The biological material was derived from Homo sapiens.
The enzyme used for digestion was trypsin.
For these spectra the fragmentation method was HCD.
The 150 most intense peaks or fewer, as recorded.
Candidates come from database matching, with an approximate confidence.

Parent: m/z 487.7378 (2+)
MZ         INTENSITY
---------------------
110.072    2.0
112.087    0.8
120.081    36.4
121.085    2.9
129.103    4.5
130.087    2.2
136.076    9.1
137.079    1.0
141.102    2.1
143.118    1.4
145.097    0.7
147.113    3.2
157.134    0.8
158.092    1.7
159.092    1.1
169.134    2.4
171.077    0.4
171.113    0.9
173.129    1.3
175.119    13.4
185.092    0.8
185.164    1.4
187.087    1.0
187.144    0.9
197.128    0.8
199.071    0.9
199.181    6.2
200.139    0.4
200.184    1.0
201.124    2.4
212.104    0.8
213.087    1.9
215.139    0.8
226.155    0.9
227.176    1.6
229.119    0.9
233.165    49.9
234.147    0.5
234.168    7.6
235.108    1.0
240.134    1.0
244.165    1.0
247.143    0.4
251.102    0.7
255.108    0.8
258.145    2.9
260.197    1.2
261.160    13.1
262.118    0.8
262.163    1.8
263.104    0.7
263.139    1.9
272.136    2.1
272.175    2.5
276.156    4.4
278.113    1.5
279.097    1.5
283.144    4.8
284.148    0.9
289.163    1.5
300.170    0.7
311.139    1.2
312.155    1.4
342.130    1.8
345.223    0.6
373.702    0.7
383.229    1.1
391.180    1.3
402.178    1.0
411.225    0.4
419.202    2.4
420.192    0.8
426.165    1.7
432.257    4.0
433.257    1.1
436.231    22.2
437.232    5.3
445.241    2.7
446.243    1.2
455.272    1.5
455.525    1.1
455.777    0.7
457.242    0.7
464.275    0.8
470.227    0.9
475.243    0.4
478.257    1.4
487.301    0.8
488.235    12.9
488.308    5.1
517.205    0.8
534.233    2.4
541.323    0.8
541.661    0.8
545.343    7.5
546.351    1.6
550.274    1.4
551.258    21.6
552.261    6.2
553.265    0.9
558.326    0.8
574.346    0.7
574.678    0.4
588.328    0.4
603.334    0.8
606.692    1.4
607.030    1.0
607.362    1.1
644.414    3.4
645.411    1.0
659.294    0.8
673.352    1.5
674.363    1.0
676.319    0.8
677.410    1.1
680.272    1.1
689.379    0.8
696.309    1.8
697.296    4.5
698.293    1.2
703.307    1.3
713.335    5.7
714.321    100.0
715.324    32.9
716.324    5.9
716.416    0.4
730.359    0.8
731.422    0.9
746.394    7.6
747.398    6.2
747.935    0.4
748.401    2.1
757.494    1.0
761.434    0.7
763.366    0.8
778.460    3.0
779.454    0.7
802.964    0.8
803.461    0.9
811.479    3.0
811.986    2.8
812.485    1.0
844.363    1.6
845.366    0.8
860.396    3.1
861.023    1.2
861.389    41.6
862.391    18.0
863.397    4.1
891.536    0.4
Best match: IFYN(+0.98)FNR (confidence 99%)
Molecular formula: C47H63N11O12 | Mass error: -4.8 ppm | Share of listed intensity explained: 70% | Cleavages seen: 6 of 6 | Protein's organism: Homo sapiens | Precursor neutral mass: 973.461 Da
Matched peaks: 175.12 (y1), 289.16 (y2), 436.23 (y3), 551.26 (y4), 714.32 (y5), 861.39 (y6), 261.16 (b2), 158.09 (y1-NH3), 272.14 (y2-NH3), 419.20 (y3-NH3), 534.23 (y4-NH3), 697.30 (y5-NH3), 844.36 (y6-NH3), 233.17 (a2), 235.11 (internal N(+0.98)F-CO), 251.10 (internal YN(+0.98)-CO), 262.12 (internal FN), 263.10 (internal N(+0.98)F), 279.10 (internal YN(+0.98)), 283.14 (internal FY-CO), 311.14 (internal FY), 426.17 (internal FYN(+0.98)), 112.09 (imm. R-NH3), 120.08 (imm. F), 136.08 (imm. Y), 121.09 (imm. F isotope), 137.08 (imm. Y isotope), 234.17 (a2 isotope), 262.16 (b2 isotope), 284.15 (internal FY-CO isotope), 437.23 (y3 isotope), 552.26 (y4 isotope), 553.27 (y4 2nd isotope), 698.29 (y5-NH3 isotope), 715.32 (y5 isotope), 716.32 (y5 2nd isotope), 845.37 (y6-NH3 isotope), 862.39 (y6 isotope), 863.40 (y6 2nd isotope)